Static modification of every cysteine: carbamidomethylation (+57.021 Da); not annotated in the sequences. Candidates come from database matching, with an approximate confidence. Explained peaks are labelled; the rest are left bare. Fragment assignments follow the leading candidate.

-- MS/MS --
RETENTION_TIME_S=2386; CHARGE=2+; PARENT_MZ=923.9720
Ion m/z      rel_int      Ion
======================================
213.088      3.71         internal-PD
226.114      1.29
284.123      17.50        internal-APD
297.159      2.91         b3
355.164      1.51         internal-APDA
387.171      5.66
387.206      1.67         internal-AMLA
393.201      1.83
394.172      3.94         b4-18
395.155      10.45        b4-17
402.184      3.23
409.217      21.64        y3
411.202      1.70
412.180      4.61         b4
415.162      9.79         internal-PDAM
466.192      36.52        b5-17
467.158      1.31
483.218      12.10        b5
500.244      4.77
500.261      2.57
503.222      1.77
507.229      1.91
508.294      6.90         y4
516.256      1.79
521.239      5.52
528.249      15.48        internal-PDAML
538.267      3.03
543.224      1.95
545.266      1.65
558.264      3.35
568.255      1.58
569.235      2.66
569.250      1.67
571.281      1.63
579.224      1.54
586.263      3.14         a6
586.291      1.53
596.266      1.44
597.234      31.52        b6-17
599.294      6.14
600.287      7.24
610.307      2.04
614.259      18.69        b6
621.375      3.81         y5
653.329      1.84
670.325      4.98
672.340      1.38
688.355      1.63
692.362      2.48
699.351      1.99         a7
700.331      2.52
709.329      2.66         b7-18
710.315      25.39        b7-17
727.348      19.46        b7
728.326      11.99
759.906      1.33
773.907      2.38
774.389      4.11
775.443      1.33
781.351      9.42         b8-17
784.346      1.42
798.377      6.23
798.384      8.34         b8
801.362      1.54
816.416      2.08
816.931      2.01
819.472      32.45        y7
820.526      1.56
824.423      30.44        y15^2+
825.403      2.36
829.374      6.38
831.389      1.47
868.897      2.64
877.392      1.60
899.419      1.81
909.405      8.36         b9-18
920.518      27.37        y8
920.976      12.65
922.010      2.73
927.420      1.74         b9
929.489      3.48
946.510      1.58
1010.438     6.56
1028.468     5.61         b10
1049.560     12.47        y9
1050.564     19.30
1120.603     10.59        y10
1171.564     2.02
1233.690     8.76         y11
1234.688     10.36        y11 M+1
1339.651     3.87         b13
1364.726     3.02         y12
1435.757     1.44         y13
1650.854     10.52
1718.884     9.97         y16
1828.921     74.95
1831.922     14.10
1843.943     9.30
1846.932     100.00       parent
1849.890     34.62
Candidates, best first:
* QAPDAMLAETPTLVAYR (very high)
Modified residues: none
Elemental formula: C81H131N21O26S
Calculated monoisotopic mass: 1845.9295 Da
Precursor error: -0.0 ppm
Cleavages seen: 13 of 16
From protein: Glutathione S-transferase (CCNA_02995, A0A0H3CDM5)
Location: 172-188
Observed mass: 1845.929 Da
Residues whose order the peaks leave open: P11-T12, A15-R17

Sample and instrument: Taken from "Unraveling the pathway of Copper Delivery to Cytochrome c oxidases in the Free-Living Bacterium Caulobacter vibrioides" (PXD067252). The sample was obtained from Caulobacter vibrioides NA1000. The sample: strain: NA1000; material: whole cells. The enzyme used for digestion was trypsin. What were the spectra measured on? timsTOF Pro.